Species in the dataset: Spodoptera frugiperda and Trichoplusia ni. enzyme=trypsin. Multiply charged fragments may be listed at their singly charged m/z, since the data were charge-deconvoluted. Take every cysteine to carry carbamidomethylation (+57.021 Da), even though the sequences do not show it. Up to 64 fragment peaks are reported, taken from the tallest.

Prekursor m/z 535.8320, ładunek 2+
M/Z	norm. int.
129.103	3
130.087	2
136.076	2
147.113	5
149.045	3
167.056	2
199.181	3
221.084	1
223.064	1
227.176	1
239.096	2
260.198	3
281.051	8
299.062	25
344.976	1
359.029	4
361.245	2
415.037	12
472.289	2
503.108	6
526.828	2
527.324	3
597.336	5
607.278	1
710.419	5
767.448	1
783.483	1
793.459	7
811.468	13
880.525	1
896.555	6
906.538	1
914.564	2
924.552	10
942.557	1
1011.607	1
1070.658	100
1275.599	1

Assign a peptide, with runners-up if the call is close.
RPLTEITLK
Confidence: 0.98
Alternative assignments: nothing close

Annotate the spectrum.
y1 (147.113), y2 (260.198), y3 (361.245), y8 (914.564), b5 (597.336), b6 (710.419), b7 (811.468), b8 (924.552), y1-H2O (129.103), y1-NH3 (130.087), b7-H2O (793.459), b8-H2O (906.538), a8 (896.555), precursor-H2O²⁺ (526.828), precursor-NH3²⁺ (527.324), precursor (1070.658)

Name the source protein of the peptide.
SFRICE_013410 (SFRICE_013410, A0A2H1X048, Spodoptera frugiperda), residues 4 to 12.

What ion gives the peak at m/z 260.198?
m/z 260.198 represents y2, namely the last 2 residues (LK), charge 1+.

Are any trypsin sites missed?
No missed cleavages.